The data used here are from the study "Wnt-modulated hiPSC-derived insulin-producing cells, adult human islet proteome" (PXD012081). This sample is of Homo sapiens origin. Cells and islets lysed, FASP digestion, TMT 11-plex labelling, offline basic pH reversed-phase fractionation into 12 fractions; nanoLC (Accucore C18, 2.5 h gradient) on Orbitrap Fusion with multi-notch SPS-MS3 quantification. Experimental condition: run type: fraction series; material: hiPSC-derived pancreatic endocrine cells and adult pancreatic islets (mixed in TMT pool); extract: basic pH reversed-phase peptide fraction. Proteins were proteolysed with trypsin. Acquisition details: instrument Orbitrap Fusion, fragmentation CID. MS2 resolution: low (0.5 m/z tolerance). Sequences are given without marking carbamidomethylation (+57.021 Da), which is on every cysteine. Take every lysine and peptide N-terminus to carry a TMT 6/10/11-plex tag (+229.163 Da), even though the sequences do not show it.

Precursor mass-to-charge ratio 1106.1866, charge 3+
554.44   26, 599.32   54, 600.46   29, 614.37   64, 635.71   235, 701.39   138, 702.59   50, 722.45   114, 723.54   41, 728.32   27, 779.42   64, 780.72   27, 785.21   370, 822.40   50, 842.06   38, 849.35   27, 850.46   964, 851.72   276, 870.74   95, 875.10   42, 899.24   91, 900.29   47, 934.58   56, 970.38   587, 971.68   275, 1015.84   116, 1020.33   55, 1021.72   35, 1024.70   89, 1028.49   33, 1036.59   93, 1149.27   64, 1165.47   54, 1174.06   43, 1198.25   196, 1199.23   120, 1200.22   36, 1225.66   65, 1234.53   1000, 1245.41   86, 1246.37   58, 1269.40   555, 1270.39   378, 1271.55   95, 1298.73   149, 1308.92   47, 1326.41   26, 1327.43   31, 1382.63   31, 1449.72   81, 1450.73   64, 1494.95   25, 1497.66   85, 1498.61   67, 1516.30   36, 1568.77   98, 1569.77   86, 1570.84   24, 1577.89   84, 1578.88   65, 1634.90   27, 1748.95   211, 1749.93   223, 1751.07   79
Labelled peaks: 614.37 = y6, 701.39 = y7, 970.38 = y10, 635.71 = y13(2+), 728.32 = y15(2+), 1568.77 = y16, 785.21 = y16(2+), 842.06 = y17(2+), 870.74 = y18(2+), 934.58 = y19(2+), 1036.59 = y21(2+), 1149.27 = y23(2+), 1234.53 = y25(2+), 554.44 = b4, 722.45 = b6, 779.42 = b7, 850.46 = b8, 1449.72 = b14, 1577.89 = b15, 1634.90 = b16, 1748.95 = b17, 875.10 = b17(2+), 1024.70 = b20(2+), 1174.06 = b23(2+), 1308.92 = b26(2+), 1494.95 = b30(2+), 1269.40 = y13 or y26(2+), 702.59 = y7 iso1, 723.54 = b6 iso1, 1450.73 = b14 iso1, 1569.77 = y16 iso1, 1578.88 = b15 iso1, 1749.93 = b17 iso1
Best hit: GPP[+15.9949]GPAGAP[+15.9949]GPQGFQGNP[+15.9949]GEP[+15.9949]GEP[+15.9949]GVSGPMGPR
Posterior probability: 35%